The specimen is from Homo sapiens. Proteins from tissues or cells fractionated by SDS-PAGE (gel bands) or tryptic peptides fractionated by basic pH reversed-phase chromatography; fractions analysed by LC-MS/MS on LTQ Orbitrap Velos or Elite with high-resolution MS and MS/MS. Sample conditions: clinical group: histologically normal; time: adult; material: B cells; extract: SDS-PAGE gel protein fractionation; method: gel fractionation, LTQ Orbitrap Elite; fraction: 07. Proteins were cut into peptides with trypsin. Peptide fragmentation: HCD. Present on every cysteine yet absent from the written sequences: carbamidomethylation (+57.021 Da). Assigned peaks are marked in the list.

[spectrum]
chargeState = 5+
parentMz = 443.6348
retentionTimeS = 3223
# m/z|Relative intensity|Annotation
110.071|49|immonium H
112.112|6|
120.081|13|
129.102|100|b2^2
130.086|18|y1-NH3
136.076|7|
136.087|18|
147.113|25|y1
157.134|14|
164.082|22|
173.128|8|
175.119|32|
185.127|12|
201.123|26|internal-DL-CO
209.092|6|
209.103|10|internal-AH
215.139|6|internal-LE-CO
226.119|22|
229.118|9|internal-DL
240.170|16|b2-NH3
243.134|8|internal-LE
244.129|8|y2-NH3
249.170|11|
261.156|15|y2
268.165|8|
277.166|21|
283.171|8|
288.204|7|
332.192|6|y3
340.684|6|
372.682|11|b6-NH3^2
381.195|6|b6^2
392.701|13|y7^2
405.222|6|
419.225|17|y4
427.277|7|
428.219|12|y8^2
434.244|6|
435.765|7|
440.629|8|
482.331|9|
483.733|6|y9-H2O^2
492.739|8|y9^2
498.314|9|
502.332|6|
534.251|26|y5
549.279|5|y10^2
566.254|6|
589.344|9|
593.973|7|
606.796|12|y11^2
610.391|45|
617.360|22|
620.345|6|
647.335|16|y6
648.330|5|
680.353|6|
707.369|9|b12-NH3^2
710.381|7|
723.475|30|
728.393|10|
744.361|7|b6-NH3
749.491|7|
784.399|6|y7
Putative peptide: KKLEM[+15.9949]DLKDLEAHIDSANK (prob. 0.99)
Molecular formula: C94H160N26O33S
Monoisotopic mass: 2213.1362 Da
Precursor mass error: +0.6 ppm
Intensity explained: 50%
Bonds covered: 13 of 18
From protein: Myosin-9 (MYH9, P35579)
Position in protein: 1613-1631
Taxon: Homo sapiens
Residues the ladder does not order: L3-D6, L7-K8